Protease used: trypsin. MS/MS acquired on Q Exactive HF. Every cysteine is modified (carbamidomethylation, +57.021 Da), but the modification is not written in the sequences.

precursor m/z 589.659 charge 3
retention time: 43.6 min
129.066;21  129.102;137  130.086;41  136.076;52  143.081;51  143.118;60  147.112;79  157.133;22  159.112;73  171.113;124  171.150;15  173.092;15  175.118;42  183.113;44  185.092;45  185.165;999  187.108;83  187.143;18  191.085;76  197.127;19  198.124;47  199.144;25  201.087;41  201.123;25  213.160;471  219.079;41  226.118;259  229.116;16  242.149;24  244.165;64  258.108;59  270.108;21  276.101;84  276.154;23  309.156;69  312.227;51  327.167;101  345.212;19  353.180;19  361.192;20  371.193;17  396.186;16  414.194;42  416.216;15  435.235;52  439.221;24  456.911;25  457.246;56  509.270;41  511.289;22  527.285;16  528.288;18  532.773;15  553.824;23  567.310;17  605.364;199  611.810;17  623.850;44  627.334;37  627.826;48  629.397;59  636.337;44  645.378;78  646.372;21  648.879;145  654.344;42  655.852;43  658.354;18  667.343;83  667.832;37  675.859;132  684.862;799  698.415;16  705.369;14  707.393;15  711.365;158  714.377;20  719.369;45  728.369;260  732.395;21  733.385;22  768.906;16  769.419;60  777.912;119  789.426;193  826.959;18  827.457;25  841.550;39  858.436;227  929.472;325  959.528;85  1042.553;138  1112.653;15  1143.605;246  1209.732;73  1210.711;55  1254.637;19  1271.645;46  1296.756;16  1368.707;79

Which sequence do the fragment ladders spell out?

Precursor record: m/z 589.659 | charge 3+ | neutral mass 1765.955 Da.

y-ion ladder, read starting at the C-terminus, from H2O plus a proton (19.018):
y1 147.112: +128.094 = K
y2 276.154: +129.042 = E
y3 439.221: +163.067 = Y
y4 567.310: +128.089 = K
y5 654.344: +87.034 = S
y6 711.365: +57.021 = G
y7 858.436: +147.071 = F
y8 929.472: +71.036 = A
y9 1042.553: +113.081 = L/I
y10 1143.605: +101.052 = T
y11 1271.645: +128.040 = Q
y12 1368.707: +97.062 = P
Spacing between the final y ion and MH+: 398.26 = a stretch of undetermined residues

b ions in order from the N-terminus, measured from a proton (1.007):
b2 213.160: +212.153 = perhaps L/I + V (order unknown)
b3 312.227: +99.067 = V

From b 312.227, y 1368.707 and the neutral mass: 87.04 = S

Partial sequence: [212.153 Da]VSPQTLAFGSKYEK. Mass does not tell L from I, so L stands for either.

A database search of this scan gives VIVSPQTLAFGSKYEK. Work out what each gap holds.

VI accounts for the 212.153 gap (calc. 212.152).
The whole peptide comes to 1765.961 Da, against 1765.955 measured.

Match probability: 0.99
Assigned peaks: y1-H2O (129.10) | y1-NH3 (130.09) | Imm-Y (136.08) | y1 (147.11) | internal VS-CO (159.11) | internal SP (185.09) | a2 (185.17) | internal VS (187.11) | internal PQ-CO (198.12) | b2 (213.16) | internal PQ (226.12) | y2 (276.15) | internal PQT-H2O (309.16) | b3 (312.23) | internal PQT (327.17) | internal SPQT (414.19) | y3 (439.22) | internal PQTLA (511.29) | y4 (567.31) | y11-H2O++ (627.33) | y11-NH3++ (627.83) | y11++ (636.34) | y5 (654.34) | internal PQTLAF (658.35) | y12-H2O++ (675.86) | y12++ (684.86) | y6 (711.37) | y13-H2O++ (719.37) | y13++ (728.37) | y14-H2O++ (768.91) | y14++ (777.91) | y7 (858.44) | y8 (929.47) | y9 (1042.55) | y10 (1143.61) | y11-NH3 (1254.64) | y11 (1271.65) | y12 (1368.71)